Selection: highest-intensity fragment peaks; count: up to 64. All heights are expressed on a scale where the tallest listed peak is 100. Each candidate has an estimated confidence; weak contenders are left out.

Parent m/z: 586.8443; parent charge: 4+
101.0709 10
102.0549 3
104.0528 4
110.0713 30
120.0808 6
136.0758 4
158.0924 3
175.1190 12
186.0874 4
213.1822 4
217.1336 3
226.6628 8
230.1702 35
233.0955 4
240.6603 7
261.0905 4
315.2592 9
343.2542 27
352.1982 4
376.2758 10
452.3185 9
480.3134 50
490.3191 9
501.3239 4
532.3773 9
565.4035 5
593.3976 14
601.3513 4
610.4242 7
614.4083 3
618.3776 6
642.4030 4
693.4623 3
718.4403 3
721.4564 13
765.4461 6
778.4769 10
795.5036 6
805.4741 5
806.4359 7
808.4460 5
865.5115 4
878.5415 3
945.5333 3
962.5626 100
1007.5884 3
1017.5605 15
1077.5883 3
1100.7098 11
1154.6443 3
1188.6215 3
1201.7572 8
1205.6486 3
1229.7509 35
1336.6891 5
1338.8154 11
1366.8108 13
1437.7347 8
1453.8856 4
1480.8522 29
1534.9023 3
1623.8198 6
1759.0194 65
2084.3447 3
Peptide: (tmt)-IGTLEK(tmt)EHNVFQNK(tmt)
Confidence: 0.99
Mods: a TMT 6/10/11-plex tag on the N-terminus, a TMT 6/10/11-plex tag on K6 and a TMT 6/10/11-plex tag on K14 | Formula: C97[13C]12H177N24[15N]3O29 | Explained intensity: 38% | Protein match: Kinectin (KTN1, Q86UP2) | Taxon: Homo sapiens | Measured neutral mass: 2343.348 Da | Order not fixed by the main ion series: G2-T3, E5-K6
Peak annotations: y1 +K(tmt) 376.28 | y2 +N 490.32 | y3 +Q 618.38 | y4 +F 765.45 | b1 +(tmt)-I 343.25 | b3 +GT 501.32 | b4 +L 614.41 | b6 +EK(tmt) 1100.71 | b7 +E 1229.75 | b8 +H 1366.81 | b9 +N 1480.85 | y3-NH3 601.35 | a1 315.26 | a7 1201.76 | a8 1338.82 | Q immonium 101.07 | E immonium 102.05 | H immonium 110.07 | F immonium 120.08 | tag ion 230.17

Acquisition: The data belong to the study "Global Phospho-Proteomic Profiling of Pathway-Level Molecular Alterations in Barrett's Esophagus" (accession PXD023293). The biological source of the sample is Homo sapiens. Experimental condition: material: esophageal biopsy; multiplexed: Barrett's esophagus, paired adjacent normal and non-Barrett's control biopsies. Enzyme used for proteolysis: trypsin. MS/MS acquired on Q Exactive HF-X. Charge deconvolution was applied to those fragments whose charge was readable.